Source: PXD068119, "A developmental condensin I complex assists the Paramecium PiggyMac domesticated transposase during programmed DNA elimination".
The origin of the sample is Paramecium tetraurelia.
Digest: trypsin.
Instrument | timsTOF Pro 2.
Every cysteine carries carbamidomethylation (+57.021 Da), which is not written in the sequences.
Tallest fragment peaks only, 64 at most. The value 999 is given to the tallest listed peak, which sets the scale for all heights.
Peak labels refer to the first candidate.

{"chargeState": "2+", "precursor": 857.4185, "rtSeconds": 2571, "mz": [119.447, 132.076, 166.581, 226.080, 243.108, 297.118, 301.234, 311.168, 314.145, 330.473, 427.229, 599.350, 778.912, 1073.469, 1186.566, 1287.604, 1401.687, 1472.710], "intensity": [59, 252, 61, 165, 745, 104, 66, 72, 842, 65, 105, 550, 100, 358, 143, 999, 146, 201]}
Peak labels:
226.080 b2-NH3
243.108 b2
297.118 b3-NH3
314.145 b3
427.229 b4
599.350 y5
1073.469 y9
1186.566 y10
1287.604 y11
Assignment: NQAITIDDDEPNIQK (confidence 0.90)
Monoisotopic mass: 1712.8217 Da
Mass error: +0.4 ppm
Explained intensity: 80%
Cleavages seen: 6 of 14
From protein: Poly(A) RNA polymerase mitochondrial-like central palm domain-containing protein (GSPATT00019202001, A0DPQ3)
Residues whose order the peaks leave open: N1-Q2, D7-E10, P11-K15